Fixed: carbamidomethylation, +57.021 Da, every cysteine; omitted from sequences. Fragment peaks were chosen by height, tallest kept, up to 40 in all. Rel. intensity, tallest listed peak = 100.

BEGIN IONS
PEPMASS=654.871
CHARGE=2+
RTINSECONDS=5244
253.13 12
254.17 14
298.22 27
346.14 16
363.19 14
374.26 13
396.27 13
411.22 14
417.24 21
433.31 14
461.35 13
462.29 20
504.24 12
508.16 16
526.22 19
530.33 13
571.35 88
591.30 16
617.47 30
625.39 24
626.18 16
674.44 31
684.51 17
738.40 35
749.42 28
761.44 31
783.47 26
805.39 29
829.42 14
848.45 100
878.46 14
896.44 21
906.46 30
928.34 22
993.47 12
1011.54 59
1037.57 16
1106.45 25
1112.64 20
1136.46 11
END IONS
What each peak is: 346.14 = y3+ +AQK; 417.24 = y4+ +A; 617.47 = y6+ +SI; 674.44 = y7+ +G; 761.44 = y8+ +S; 848.45 = y9+ +S; 1011.54 = y10+ +Y; 298.22 = b3+ +IAL; 461.35 = b4+ +Y; 993.47 = y10-H2O+; 433.31 = a4+; 530.33 = y5+ or b5-H2O+
Shortlist:
1. IALYSSGSIAAQK (confidence 0.90)
Mods: none; Elemental formula: C58H97N15O19; Explained intensity: 38%; Backbone bonds with an ion: 7 of 12; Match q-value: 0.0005

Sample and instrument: Taxon: Leishmania donovani. Sample details: strain: HU3; material: promastigote cells; time: mid-logarithmic growth phase; medium: RPMI with 10% fetal bovine serum and hemin. The digestion used trypsin. The instrument was LTQ Orbitrap Velos. Fragment tolerance: 0.5 m/z.